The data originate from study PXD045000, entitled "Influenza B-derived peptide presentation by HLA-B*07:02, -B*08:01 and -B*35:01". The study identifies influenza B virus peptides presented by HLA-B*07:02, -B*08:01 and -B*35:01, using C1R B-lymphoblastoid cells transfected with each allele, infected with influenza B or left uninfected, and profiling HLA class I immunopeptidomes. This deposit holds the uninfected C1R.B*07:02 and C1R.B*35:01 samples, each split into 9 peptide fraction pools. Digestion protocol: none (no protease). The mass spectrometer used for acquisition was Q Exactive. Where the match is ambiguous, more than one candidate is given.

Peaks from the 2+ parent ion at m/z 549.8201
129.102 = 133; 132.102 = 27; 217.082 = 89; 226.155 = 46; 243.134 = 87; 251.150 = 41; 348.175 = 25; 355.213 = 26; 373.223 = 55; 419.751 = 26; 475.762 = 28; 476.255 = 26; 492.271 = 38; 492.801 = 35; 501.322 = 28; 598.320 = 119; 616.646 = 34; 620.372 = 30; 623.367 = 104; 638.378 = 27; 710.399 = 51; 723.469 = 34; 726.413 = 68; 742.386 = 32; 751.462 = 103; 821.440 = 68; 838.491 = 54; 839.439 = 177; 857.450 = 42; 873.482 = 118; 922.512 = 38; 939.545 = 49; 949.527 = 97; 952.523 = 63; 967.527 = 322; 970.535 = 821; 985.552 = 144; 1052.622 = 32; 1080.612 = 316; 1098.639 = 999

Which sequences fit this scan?
* KPFKHLSEL (0.99)

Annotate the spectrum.
  132.102 y1+
  348.175 y3+
  598.320 y5+
  726.413 y6+
  873.482 y7+
  970.535 y8+
  226.155 b2+
  373.223 b3+
  501.322 b4+
  638.378 b5+
  751.462 b6+
  838.491 b7+
  419.751 b7++
  967.527 b8+
  243.134 y2-H2O+
  952.523 y8-H2O+
  355.213 b3-H2O+
  620.372 b5-H2O+
  949.527 b8-H2O+
  475.762 b8-NH3++
  723.469 a6+
  939.545 a8+
  217.082 int. SE
  251.150 int. HL
  623.367 int. PFKHL
  710.399 int. PFKHLS

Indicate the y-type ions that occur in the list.
y1, y3, y5, y6, y7 and y8.

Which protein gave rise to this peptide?
Zinc finger protein 319 (ZNF319, Q9P2F9), residues 209 to 217.

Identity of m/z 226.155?
The peak at m/z 226.155 comes from b2+, that is, the first 2 residues (KP), charge 1+.

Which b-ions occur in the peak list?
b2, b3, b4, b5, b6, b7 and b8.